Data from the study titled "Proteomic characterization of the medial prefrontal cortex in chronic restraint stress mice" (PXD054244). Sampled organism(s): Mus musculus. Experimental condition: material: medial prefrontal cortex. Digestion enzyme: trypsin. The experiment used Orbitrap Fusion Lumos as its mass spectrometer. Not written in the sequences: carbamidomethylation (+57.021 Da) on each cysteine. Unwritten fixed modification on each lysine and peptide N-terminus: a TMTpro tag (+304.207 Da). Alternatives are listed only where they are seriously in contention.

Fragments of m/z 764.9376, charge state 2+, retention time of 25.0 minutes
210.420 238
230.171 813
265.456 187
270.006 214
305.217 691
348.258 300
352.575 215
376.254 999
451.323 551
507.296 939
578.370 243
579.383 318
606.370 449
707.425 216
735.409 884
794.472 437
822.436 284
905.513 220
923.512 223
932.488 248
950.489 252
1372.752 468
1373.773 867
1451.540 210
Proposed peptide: AMVESQQK, 0.99
Calculated mass: 1527.8576 Da | Precursor mass error: +2.0 ppm | Matched intensity: 67% | Protein match: Dystonin (Dst, Q91ZU6) | Taxon: Mus musculus
Peaks accounted for: 451.323 y(1), 579.383 y(2), 794.472 y(4), 923.512 y(5), 376.254 b(1), 507.296 b(2), 606.370 b(3), 735.409 b(4), 822.436 b(5), 950.489 b(6), 905.513 y(5)-H2O, 932.488 b(6)-H2O, 348.258 a(1), 578.370 a(3), 305.217 intact tag